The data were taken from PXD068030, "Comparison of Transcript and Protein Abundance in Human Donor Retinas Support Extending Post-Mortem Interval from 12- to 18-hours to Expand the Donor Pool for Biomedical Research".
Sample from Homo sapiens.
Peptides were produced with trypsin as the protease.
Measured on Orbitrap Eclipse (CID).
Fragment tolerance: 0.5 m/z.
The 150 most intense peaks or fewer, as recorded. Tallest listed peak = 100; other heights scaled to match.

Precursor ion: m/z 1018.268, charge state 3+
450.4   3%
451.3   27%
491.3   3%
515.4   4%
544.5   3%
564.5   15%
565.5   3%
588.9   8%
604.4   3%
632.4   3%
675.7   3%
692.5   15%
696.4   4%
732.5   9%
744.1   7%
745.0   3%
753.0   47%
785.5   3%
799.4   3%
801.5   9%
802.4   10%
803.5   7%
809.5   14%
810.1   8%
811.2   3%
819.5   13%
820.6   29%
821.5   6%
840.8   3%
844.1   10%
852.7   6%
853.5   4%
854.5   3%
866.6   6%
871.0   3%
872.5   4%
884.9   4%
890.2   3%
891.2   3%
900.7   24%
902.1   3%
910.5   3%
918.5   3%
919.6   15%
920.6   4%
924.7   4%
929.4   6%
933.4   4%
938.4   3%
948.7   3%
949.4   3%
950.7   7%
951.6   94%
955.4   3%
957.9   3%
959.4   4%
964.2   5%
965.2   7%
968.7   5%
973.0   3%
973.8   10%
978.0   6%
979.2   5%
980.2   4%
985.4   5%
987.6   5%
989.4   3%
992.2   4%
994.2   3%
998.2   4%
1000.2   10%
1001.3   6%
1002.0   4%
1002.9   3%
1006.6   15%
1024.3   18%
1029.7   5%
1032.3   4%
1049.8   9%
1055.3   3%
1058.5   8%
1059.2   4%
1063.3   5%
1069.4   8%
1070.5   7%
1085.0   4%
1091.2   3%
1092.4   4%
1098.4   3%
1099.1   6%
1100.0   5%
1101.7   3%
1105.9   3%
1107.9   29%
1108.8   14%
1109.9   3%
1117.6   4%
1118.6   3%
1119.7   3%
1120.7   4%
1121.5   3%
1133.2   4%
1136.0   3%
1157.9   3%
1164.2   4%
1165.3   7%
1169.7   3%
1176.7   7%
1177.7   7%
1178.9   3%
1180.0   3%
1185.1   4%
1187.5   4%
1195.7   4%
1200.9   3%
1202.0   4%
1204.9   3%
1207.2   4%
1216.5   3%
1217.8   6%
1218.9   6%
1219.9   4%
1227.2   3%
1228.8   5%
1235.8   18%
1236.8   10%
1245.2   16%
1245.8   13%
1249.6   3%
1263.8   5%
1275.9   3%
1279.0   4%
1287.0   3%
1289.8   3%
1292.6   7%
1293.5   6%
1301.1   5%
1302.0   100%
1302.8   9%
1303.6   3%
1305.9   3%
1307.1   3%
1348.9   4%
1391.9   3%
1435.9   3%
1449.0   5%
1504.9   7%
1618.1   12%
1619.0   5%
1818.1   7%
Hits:
- [TMTpro]-SVLQSPLFSQILSLQTSVQQLK[TMTpro], 99%
Modified residues: a TMTpro tag on the N-terminus and a TMTpro tag on K22 | Formula: C126[13C]14H236N30[15N]4O40 | Calculated mass: 3051.7829 Da | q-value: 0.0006 | Source protein: Multiple PDZ domain protein (MPDZ, O75970) | Protein positions: 38-59 | Measured neutral mass: 3051.782 Da
Fragment ions: y1 at 451.3; b2 at 491.3; y2 at 564.5; y2 13C at 565.5; b8(2+) at 588.9; b3 at 604.4; y3 at 692.5; b4 at 732.5; b11(2+) at 753.0; b5-H2O at 801.5; b12(2+) at 809.5; b5 at 819.5; y4 at 820.6; y4 13C at 821.5; b13-H2O(2+) at 844.1; b14-H2O(2+) at 900.7; y5 at 919.6; y5 13C at 920.6; b15(2+) at 973.8; y6 at 1006.6; b16(2+) at 1024.3; b7 at 1029.7; b8 at 1176.7; b8 13C at 1177.7; y8-H2O at 1217.8; y8 at 1235.8; y8 13C at 1236.8; b20(2+) at 1245.2; b9-H2O at 1245.8; b9 at 1263.8; b21(2+) at 1302.0; y9 at 1348.9; b10 at 1391.9; y10 at 1435.9; b11 at 1504.9; b12 at 1618.1; b12 13C at 1619.0; b14 at 1818.1